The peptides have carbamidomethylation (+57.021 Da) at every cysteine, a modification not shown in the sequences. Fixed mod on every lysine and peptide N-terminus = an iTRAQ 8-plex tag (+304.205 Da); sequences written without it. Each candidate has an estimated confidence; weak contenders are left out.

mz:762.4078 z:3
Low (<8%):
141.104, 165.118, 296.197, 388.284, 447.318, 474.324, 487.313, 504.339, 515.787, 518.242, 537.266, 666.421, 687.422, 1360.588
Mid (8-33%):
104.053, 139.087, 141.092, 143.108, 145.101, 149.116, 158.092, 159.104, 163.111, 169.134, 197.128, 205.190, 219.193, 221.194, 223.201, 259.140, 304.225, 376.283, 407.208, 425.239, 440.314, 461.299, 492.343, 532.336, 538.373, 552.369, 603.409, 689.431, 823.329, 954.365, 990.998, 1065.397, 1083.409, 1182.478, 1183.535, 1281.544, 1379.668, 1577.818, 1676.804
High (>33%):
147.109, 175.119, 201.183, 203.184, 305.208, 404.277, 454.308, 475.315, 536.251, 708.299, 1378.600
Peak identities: y1 at 175.119 | y3 at 407.208 | y4 at 536.251 | y6 at 708.299 | y7 at 823.329 | y8 at 954.365 | y9 at 1083.409 | y10 at 1182.478 | y11 at 1281.544 | y12 at 1378.600 | b1 at 404.277 | b2 at 475.315 | b3^2 at 454.308 | b5^2 at 552.369 | y1-NH3 at 158.092 | y2-NH3 at 259.140 | y4-H2O at 518.242 | y9-H2O at 1065.397 | y12-H2O at 1360.588 | a1 at 376.283 | internal-PV-CO at 169.134 | internal-PV at 197.128 | internal-PVV at 296.197 | internal-PVVE at 425.239 | imm. M at 104.053
Best match: VAKPVVEMDGDEMTR
ID confidence: 99%
Molecular formula: C83[13C]14H165N25[15N]2O31S2
Share of listed intensity explained: 54%
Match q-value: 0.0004
Protein: Isocitrate dehydrogenase [NADP] (IDH2, A0A452DQC8)
Organism: Capra hircus

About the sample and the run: The analysed material came from Capra hircus. Recorded for this sample: strain: Anhui white goat; material: ovary; itraq mix: prepubertal and pubertal ovaries. Protease used: trypsin. Spectra from Q Exactive HF.